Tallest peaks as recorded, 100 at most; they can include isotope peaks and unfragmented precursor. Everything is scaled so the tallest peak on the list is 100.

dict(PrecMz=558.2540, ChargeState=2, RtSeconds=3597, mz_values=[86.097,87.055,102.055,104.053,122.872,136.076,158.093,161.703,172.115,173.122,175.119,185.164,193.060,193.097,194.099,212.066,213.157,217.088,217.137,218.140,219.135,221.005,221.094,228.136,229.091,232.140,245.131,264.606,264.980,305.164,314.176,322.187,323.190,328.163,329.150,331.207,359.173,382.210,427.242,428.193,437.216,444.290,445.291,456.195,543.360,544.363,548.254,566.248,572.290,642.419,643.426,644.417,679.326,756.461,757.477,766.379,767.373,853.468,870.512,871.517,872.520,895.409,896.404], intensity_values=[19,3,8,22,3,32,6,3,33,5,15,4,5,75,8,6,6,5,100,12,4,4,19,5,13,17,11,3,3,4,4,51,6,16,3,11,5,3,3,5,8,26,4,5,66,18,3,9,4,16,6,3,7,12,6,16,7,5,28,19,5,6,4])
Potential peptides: {"GYESLEDFR": "99%"}
Modifications: none
Elemental formula: C49H70N12O18
Theoretical neutral mass: 1114.4931 Da
Error: +0.3 ppm
Share of listed intensity explained: 34%
Bond coverage: 6 of 8
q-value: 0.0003
Protein match: Probable dihydroorotate dehydrogenase A (fumarate) (pyrDA, Q9X9S0)
Residues: 296-304
Species: Streptococcus pneumoniae
Observed mass: 1114.493 Da
Residues the ladder does not order: G1-Y2, S4-L5
Interpreted peaks:
immonium L/I	86.097
immonium E	102.055
immonium Y	136.076
y1-NH3	158.093
y1	175.119
a2	193.097
a2 iso1	194.099
b2	221.094
y2-NH3	305.164
y2	322.187
y2 iso1	323.190
y3	437.216
y4-H2O	548.254
y4	566.248
y6	766.379
y7	895.409
y7 iso1	896.404
Likely also present: MINNVVLVGR, charge 2, m/z 557.82; its peaks: y2 232.140, b2 245.131, y3 331.207, b3 359.173, y5 543.360, b5 572.290, y8 870.512

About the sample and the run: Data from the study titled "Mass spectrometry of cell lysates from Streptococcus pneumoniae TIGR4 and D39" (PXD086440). Organisms in this study: Streptococcus pneumoniae TIGR4 and Streptococcus pneumoniae D39. Proteolysis was carried out with trypsin. Spectra were acquired by HCD fragmentation; the instrument was Q Exactive HF.